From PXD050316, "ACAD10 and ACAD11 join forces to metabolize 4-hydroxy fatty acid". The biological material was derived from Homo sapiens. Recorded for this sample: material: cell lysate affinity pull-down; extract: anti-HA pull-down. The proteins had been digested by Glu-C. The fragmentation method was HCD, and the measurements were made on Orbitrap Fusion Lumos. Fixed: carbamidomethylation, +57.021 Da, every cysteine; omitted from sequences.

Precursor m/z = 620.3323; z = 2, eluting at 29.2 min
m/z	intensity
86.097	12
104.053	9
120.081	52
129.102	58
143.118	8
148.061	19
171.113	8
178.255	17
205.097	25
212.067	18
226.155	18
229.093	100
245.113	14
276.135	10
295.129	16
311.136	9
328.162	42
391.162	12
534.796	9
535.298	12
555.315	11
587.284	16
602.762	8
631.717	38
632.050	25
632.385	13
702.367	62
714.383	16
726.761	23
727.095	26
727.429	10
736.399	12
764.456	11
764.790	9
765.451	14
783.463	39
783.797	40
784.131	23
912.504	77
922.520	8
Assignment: NNVPLPKESLE
Match probability: 90%
Elemental formula: C54H90N14O19
Mass error: -0.5 ppm
Matched intensity: 37%
Bond coverage: 4 of 10
Taxon: Homo sapiens
Measured neutral mass: 1238.650 Da
Interpreted peaks: [(86.097, "imm L/I"), (148.061, "y1"), (212.067, "b2-NH3"), (229.093, "b2"), (311.136, "b3-NH3"), (328.162, "b3"), (555.315, "int. PKESL"), (702.367, "y6"), (912.504, "y8")]